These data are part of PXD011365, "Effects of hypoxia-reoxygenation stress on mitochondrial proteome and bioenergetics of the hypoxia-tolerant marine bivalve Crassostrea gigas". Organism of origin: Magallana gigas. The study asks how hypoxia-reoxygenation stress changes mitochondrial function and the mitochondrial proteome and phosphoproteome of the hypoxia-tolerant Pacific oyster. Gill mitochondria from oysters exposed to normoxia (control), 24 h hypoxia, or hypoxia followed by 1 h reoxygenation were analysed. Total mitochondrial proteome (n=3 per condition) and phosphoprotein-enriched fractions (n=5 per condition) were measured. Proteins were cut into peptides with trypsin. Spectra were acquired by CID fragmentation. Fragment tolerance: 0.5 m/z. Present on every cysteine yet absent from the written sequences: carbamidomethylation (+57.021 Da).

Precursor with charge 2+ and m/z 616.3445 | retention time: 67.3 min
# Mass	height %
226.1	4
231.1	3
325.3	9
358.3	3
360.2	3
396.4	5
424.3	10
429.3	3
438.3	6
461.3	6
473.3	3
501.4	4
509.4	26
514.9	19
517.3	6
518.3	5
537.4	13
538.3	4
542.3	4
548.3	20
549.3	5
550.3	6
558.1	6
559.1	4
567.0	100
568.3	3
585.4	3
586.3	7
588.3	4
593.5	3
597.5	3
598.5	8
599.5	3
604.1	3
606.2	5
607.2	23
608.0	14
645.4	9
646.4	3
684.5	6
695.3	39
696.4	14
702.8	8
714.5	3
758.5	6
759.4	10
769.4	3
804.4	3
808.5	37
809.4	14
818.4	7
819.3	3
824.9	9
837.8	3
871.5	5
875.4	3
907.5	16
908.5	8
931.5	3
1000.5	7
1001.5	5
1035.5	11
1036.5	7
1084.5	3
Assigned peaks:
325.3	b3
424.3	b4
461.3	y4
509.4	a5 or y9-H2O++
537.4	b5
538.3	b5 iso1
548.3	y5
549.3	y5 iso1
567.0	y10++
607.2	precursor-H2O++
684.5	b6
695.3	y6
696.4	y6 iso1
808.5	y7
809.4	y7 iso1
907.5	y8
908.5	y8 iso1
1035.5	y9
1036.5	y9 iso1
Call: VPQVLFSNTAR
Estimated probability: 0.99
Alternatives: nothing close
Mods: none
Chemical formula: C55H90N16O16
Explained intensity: 61%
Bonds covered: 7 of 10
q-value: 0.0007
Precursor neutral mass: 1230.674 Da